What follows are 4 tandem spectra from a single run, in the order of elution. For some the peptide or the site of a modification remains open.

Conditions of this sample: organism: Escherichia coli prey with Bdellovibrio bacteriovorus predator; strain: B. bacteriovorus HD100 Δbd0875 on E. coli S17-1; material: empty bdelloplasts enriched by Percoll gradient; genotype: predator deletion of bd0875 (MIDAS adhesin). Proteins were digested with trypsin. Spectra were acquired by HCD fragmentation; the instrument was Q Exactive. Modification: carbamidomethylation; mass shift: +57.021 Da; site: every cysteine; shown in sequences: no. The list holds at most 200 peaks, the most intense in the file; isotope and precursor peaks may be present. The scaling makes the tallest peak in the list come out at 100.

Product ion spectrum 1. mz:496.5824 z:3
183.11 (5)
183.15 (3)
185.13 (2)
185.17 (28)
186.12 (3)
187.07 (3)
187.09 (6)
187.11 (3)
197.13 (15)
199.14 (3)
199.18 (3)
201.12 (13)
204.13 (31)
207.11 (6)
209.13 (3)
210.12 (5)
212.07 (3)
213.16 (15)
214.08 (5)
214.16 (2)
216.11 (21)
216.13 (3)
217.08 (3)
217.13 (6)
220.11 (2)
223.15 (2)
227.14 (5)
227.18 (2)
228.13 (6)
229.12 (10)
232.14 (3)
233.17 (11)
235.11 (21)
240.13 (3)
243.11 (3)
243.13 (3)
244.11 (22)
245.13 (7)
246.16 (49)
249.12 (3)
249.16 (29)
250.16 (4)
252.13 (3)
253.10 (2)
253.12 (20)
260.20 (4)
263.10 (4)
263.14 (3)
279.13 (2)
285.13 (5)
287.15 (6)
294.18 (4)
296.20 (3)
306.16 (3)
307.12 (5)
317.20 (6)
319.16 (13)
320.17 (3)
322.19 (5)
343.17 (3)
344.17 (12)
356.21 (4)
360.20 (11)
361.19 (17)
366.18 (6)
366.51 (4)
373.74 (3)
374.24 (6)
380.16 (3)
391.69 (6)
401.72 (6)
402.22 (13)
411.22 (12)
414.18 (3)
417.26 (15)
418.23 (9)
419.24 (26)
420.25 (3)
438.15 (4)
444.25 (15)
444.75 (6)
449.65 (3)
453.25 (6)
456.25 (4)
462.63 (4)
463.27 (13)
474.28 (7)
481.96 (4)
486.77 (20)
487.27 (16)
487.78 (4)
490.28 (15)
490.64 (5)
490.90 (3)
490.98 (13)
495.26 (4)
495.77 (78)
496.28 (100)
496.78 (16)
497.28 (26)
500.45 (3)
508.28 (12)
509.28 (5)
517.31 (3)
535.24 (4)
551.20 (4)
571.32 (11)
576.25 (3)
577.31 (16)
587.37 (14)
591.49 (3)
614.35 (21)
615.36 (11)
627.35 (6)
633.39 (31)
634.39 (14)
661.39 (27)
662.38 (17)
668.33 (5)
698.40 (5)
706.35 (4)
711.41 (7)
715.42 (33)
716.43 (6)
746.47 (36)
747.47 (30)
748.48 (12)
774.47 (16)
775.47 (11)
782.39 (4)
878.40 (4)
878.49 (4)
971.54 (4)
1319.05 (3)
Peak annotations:
y2 +FR 322.19
y3 +P 419.24
y3^2+ 210.12
y4 +A 490.28
y5 +S 577.31
y6 +E 706.35
y8 +GD 878.40
b2 +(+26.02)-LS 227.14
b4 +VH 463.27
b4^2+ 232.14
b7 +FGD 782.39
b7^2+ 391.69
b10^2+ +ESA 535.24
y3-17 402.22
b2-18 209.13
a2 199.14
precursor-17^3+ 490.90
y3 iso1 420.25
ID: (+26.02)-LSVHFGDESAPFR (0.25) or something unlisted (0.75)
Precursor neutral mass: 1486.725 Da

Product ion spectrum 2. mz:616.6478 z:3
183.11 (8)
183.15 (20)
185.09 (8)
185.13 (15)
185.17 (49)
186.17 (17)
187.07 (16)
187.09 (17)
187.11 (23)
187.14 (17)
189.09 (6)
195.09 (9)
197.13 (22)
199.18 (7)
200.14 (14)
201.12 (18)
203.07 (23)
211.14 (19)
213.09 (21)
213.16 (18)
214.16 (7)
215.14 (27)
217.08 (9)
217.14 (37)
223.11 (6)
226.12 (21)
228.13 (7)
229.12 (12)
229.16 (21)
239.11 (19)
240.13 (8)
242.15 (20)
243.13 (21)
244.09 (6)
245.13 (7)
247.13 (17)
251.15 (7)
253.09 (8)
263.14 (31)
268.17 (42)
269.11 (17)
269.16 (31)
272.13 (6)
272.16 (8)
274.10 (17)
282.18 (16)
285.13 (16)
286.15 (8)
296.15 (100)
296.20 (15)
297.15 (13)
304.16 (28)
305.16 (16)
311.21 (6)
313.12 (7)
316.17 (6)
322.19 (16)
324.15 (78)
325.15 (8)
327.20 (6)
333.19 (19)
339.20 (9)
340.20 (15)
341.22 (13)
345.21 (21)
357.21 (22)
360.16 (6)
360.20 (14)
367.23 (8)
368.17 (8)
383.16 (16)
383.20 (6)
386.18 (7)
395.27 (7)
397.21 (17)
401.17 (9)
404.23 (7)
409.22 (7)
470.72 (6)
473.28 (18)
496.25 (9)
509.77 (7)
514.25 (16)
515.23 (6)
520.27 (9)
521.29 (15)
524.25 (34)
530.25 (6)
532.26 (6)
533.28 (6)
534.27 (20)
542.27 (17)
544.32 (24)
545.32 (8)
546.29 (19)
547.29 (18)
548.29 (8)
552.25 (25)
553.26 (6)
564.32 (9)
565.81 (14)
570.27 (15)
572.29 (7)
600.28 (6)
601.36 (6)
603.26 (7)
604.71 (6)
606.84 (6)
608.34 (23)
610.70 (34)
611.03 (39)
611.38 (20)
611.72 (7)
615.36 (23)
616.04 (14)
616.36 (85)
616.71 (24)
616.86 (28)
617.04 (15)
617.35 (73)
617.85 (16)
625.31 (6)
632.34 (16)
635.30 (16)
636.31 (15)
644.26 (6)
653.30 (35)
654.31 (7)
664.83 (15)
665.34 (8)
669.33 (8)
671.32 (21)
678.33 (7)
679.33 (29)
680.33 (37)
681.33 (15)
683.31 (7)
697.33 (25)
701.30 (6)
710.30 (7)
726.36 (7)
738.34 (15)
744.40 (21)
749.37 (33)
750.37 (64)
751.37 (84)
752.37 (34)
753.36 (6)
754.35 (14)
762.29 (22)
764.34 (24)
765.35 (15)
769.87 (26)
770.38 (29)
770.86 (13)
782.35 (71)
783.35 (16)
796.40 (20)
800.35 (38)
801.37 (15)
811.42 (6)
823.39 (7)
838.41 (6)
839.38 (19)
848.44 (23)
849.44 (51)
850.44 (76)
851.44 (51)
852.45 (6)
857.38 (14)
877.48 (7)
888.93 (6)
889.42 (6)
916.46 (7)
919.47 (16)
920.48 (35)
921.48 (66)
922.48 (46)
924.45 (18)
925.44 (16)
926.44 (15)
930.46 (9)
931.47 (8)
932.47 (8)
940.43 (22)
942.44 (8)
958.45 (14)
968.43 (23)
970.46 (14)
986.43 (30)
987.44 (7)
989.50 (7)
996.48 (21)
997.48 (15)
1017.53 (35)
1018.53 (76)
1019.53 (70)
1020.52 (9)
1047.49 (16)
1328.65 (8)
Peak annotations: -
ID: none found
Precursor neutral mass: 1846.922 Da

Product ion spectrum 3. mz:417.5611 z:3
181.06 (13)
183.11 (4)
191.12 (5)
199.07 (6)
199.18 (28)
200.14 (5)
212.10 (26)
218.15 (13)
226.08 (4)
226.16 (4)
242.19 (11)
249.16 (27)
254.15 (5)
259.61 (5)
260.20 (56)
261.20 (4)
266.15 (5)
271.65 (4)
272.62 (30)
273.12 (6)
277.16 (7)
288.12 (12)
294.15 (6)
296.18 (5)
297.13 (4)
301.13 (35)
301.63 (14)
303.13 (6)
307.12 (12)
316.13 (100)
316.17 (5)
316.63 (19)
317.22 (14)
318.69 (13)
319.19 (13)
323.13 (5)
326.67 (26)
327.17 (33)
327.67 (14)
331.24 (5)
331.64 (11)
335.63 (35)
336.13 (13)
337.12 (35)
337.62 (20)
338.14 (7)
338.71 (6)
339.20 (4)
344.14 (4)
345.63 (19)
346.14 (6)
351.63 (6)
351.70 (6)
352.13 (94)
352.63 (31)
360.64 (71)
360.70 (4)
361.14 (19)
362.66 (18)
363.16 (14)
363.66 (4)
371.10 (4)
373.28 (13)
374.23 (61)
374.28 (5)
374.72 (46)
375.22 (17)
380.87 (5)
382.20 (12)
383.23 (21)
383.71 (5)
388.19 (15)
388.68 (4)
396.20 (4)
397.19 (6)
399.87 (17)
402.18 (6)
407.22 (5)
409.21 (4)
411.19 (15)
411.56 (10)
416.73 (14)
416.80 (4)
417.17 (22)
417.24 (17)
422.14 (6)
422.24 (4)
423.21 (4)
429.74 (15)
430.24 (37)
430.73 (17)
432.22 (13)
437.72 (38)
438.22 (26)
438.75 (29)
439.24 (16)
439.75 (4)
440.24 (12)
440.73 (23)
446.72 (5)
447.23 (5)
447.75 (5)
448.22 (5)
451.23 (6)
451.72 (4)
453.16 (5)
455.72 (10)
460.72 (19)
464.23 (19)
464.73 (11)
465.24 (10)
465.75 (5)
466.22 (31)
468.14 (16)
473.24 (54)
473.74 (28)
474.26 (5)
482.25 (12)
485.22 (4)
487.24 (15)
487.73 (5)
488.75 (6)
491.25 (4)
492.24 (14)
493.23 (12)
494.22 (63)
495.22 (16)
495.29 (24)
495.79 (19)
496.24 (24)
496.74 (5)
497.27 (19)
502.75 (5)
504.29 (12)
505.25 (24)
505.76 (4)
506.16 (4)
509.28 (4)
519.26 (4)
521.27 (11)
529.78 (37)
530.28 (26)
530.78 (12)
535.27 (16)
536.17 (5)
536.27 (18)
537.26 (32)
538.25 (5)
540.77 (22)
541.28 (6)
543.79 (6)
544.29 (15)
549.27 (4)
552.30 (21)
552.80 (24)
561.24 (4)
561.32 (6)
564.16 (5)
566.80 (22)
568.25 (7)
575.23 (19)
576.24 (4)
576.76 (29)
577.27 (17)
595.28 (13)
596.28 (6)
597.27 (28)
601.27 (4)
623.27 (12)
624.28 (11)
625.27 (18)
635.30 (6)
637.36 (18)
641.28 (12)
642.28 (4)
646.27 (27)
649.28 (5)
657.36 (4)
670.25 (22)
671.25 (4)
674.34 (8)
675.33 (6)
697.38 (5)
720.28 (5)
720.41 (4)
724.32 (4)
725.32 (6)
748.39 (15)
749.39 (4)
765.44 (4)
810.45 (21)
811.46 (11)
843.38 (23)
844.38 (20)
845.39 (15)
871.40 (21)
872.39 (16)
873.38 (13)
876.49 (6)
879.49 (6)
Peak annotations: -
ID: unassigned
Precursor neutral mass: 1249.661 Da

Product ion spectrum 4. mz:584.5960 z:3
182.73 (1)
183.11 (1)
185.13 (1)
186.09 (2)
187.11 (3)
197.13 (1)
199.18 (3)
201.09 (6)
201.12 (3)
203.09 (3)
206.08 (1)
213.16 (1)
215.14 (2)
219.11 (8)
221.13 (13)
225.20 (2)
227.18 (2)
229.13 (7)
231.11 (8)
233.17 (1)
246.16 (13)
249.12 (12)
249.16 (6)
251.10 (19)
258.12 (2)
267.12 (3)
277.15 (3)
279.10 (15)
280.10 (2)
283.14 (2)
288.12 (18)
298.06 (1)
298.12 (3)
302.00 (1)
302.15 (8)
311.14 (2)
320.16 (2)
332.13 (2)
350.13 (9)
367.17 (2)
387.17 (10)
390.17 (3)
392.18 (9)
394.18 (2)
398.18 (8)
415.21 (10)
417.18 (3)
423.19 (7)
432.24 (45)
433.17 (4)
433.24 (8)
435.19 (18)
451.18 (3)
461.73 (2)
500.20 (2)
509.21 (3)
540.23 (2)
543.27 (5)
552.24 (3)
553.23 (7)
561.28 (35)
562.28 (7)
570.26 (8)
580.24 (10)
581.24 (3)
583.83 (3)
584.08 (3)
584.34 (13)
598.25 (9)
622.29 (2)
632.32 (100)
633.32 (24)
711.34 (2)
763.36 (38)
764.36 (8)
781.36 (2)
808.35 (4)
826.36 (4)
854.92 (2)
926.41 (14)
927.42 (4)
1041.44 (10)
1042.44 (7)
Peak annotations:
y2 +AR 246.16
y3 +W 432.24
y4 +E 561.28
y5 +A 632.32
y6 +M 763.36
y7 +Y 926.41
y8 +D 1041.44
b2 +FT 249.12
b3 +A 320.16
b4 +D 435.19
b5 +Y 598.25
b6 +I 711.34
b7 +D 826.36
y2-17 229.13
y3-17 415.21
y4-18 543.27
b2-18 231.11
b3-18 302.15
b4-18 417.18
b5-18 580.24
b7-18 808.35
a2 221.13
a5 570.26
internal-AE 201.09
internal-MA 203.09
internal-YI-28 249.16
internal-DY-28 251.10
internal-WA 258.12
internal-YI 277.15
internal-DY 279.10
internal-TAD 288.12
internal-MAE 332.13
internal-ADY 350.13
internal-AEW 387.17
internal-DYI 392.18
internal-TADY 451.18
internal-DY iso1 280.10
y3 iso1 433.24
y4 iso1 562.28
b5-18 iso1 581.24
y5 iso1 633.32
y6 iso1 764.36
y7 iso1 927.42
y8 iso1 1042.44
ID: FTADYIDYMAEWAR (0.99)
Share of listed intensity explained: 82% | Precursor neutral mass: 1750.766 Da | Termini: one end was not made by the enzyme